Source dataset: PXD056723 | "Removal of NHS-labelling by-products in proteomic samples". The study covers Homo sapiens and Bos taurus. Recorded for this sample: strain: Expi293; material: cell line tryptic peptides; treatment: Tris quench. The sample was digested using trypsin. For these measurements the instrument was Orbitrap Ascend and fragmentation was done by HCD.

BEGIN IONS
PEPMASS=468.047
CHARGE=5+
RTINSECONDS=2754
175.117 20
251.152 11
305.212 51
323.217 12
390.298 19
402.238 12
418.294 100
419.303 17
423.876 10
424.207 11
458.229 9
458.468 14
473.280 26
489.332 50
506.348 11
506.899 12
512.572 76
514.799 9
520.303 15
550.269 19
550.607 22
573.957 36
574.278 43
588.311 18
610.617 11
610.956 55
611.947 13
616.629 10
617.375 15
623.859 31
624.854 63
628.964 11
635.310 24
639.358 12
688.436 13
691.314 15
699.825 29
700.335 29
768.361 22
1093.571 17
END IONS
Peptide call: [TMTpro]-LAQALHEMREQHDAQVR [0.99]
Formula: C92[13C]7H163N31[15N]2O30S
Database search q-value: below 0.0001
Taxon: Homo sapiens
Observed mass: 2335.199 Da
Order taken from the database: M8-H12, Q15-V16
Fragment matches:
- 175.117: y1
- 402.238: y3
- 473.280: y4
- 588.311: y5
- 635.310: y10²⁺
- 423.876: y10³⁺
- 699.825: y11²⁺
- 768.361: y12²⁺
- 512.572: y12³⁺
- 550.269: y13³⁺
- 573.957: y14³⁺
- 616.629: y15³⁺
- 418.294: b1
- 489.332: b2
- 688.436: b4
- 691.314: y11-NH3²⁺
- 390.298: a1
- 305.212: cleaved tag
- 424.207: y10³⁺ isotope
- 550.607: y13³⁺ isotope